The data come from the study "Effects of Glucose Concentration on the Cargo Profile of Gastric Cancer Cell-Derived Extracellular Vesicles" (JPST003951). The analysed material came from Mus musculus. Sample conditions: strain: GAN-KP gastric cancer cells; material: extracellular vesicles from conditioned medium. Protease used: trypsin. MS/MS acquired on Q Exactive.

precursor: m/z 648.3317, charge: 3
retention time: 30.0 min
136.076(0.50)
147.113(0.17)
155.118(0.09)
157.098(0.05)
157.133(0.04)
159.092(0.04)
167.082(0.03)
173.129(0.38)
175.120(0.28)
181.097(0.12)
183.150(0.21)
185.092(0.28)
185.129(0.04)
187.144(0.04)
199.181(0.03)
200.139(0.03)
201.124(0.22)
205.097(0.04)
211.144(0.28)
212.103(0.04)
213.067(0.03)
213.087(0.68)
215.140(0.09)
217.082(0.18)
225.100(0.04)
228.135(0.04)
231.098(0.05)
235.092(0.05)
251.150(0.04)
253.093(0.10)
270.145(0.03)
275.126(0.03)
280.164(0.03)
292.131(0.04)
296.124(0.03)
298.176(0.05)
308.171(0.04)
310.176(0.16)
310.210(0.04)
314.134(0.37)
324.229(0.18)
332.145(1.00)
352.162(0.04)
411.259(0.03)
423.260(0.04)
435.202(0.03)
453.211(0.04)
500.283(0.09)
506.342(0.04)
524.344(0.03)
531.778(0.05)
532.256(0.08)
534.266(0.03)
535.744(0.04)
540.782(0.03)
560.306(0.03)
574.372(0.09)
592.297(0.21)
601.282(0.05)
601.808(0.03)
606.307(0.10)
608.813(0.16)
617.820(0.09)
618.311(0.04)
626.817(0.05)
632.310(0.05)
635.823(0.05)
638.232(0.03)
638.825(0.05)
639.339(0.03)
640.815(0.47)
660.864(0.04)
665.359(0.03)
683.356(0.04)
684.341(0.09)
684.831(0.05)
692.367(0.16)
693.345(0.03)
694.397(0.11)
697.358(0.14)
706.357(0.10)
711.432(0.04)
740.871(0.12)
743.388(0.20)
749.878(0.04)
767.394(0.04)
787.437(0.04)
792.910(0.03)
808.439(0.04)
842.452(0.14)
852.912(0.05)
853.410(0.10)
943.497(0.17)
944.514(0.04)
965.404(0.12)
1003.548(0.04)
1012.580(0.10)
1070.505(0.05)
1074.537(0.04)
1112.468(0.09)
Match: LSPLLLHHTM[Oxidation]DHSIPDT - firm
Modifications: oxidation on M10; Mass error: +5.9 ppm; Bonds covered: 9 of 16; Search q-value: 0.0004; Species: Mus musculus; Order not shown by the fragments: L1-S2, L6-T9, M10-H12, D16-T17
Annotated peaks: 173.129 [a2]; 201.124 [b2]; 217.082 [y2-H2O]; 235.092 [y2]; 280.164 [b3-H2O]; 298.176 [b3]; 314.134 [y3-H2O]; 324.229 [int(PLL)]; 332.145 [y3]; 411.259 [b4]; 453.211 [int(DHSI)]; 524.344 [b5]; 532.256 [y5]; 574.372 [int(PLLLH)]; 697.358 [b12-H2O²⁺]; 706.357 [b12²⁺]; 711.432 [int(PLLLHH)]; 740.871 [b13-H2O²⁺]; 749.878 [b13²⁺]; 1012.580 [b9]